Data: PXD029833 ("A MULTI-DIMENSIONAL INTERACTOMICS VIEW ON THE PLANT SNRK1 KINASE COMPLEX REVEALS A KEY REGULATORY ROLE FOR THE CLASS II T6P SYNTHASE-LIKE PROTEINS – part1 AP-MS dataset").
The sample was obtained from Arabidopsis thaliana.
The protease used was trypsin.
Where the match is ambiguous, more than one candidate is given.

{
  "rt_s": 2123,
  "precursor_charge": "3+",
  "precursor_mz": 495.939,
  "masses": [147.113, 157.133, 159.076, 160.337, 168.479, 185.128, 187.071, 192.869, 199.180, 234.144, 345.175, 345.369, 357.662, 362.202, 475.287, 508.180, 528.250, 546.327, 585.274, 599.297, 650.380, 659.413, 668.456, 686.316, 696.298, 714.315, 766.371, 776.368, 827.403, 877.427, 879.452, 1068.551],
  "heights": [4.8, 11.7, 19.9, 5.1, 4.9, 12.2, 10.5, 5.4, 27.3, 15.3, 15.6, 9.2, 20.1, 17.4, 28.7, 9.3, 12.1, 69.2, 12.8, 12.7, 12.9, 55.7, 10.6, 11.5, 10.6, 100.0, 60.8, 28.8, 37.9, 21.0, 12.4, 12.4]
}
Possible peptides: {"DAQRNELLALQSK": 0.99}
Bonds covered: 9 of 12 | Residues whose order the peaks leave open: D1-A2, Q3-N5
Fragment ions:
mz,ion
714.315,b6
546.327,y5
659.413,y6
827.403,b7
475.287,y4
357.662,b6(2+)
159.076,a2
362.202,y3
345.175,y3-NH3
234.144,y2
650.380,y11(2+)
585.274,b5
185.128,internal LA
528.250,internal QRNE
157.133,internal LA-CO
696.298,b6-H2O
187.071,b2
147.113,y1